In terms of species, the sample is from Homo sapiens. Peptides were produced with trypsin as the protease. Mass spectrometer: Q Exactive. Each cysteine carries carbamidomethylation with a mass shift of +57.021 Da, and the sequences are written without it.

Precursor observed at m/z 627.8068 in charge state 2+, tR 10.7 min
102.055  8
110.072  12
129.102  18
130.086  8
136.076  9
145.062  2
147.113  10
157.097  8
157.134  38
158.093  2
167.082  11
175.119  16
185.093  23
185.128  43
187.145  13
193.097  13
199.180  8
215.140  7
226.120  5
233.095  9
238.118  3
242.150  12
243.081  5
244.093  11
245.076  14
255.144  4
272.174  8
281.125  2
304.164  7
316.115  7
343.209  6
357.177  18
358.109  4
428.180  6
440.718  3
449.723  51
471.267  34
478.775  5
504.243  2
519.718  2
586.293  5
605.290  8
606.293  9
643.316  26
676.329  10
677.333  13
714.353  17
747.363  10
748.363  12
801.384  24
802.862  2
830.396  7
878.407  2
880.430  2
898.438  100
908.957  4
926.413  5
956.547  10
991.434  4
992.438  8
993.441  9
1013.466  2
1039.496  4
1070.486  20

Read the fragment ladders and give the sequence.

The precursor, m/z 627.8068 with charge state 2+, has neutral mass 1253.599 Da.

y ladder as read from the C-terminus, with water plus a proton (19.018) as the base:
y1 175.119: +156.101 = R
y2 272.174: +97.055 = P
y3 343.209: +71.035 = A
y? 471.267: +128.058 = a mass that would fit Q, or A + G
y? 586.293: +115.026 = D
y? 643.316: +57.023 = G
y? 714.353: +71.037 = A
y? 801.384: +87.031 = S
y? 898.438: +97.054 = P
y? 1013.466: +115.028 = D
y? 1070.486: +57.020 = G
Taking the last y ion from MH+ leaves 184.12 = a mass that would fit A + L/I

b series | from N-terminus | start H+ (1.007):
b2 185.128: +184.121 = a mass that would fit A + L/I
b3 242.150: +57.022 = G
b4 357.177: +115.027 = D

The steps fix {184.121}GDPSAGD{128.058}APR, where a mass stands for residues that they leave open.

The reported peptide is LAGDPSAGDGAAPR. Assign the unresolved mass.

LA accounts for the 184.121 gap (calc. 184.121).
GA accounts for the 128.058 gap (calc. 128.059).
Its calculated mass is 1253.600 Da, and the precursor gives 1253.599.

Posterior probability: 0.99
Marked peaks: 157.097 [int PS-CO] | 157.134 [a2] | 158.093 [y1-NH3] | 167.082 [int PS-H2O] | 175.119 [y1] | 185.093 [int PS] | 185.128 [b2] | 242.150 [b3] | 244.093 [int AGD] | 255.144 [y2-NH3] | 272.174 [y2] | 343.209 [y3] | 357.177 [b4] | 428.180 [int PSAGD] | 440.718 [y10-H2O++] | 449.723 [y10++] | 471.267 [y5] | 586.293 [y6] | 643.316 [y7] | 714.353 [y8] | 801.384 [y9] | 880.430 [y10-H2O] | 898.438 [y10] | 1013.466 [y11] | 1070.486 [y12]
Probable second peptide in the scan: EMDEAATAEER, charge 2, m/z 626.26; its peaks: 304.164 [y2] | 504.243 [y4] | 605.290 [y5] | 676.329 [y6] | 747.363 [y7] | 991.434 [y9]